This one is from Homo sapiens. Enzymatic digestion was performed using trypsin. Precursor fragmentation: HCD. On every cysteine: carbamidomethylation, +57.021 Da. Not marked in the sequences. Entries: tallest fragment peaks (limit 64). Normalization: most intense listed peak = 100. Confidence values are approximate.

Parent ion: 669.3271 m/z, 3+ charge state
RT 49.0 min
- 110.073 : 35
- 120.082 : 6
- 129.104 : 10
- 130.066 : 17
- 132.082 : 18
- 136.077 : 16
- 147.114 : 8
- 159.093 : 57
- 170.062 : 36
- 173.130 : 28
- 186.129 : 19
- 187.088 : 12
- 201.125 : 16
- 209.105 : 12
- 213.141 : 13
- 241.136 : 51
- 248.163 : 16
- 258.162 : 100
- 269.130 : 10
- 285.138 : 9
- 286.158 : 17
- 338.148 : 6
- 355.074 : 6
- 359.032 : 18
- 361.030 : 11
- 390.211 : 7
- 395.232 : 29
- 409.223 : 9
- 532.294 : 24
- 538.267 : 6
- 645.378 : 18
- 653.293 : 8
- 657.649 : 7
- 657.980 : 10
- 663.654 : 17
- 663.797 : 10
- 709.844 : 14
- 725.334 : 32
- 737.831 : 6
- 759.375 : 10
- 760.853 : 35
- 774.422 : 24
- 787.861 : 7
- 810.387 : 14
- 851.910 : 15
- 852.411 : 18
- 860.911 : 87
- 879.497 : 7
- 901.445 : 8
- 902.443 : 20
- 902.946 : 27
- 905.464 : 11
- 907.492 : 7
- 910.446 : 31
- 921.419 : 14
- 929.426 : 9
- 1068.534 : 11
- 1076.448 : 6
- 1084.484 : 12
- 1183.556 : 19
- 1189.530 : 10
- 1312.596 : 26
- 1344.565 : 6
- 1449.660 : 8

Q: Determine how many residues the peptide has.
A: 16 amino acid residues.

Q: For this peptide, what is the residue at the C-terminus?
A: K, that is, lysine.

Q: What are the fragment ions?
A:
147.114  y1 +K
248.163  y2 +T
395.232  y3 +F
532.294  y4 +H
645.378  y5 +L
774.422  y6 +E
905.464  y7 +M
1068.534  y8 +Y
1183.556  y9 +D
1312.596  y10 +E
1449.660  y11 +H
725.334  y11^2+
760.853  y12^2+ +A
810.387  y13^2+ +V
860.911  y14^2+ +T
910.446  y15^2+ +V
286.158  b2 +WV
129.104  y1-H2O
851.910  y14-H2O^2+
901.445  y15-H2O^2+
921.419  b15-H2O^2+
258.162  a2
663.654  prec-NH3^3+
173.130  int(VT-CO)
201.125  int(VT)
209.105  int(AH)
285.138  int(HF)
338.148  int(AHE)
409.223  int(TVAH)
110.073  imm H
120.082  imm F
136.077  imm Y
159.093  imm W
852.411  y14-H2O^2+ isotope

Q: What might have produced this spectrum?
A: {"WVTVAHEDYMELHFTK": "99%"}

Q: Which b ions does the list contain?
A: b2.

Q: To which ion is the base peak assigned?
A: That's a2 at m/z 258.162, in other words the first 2 residues (WV), charge 1+, minus CO.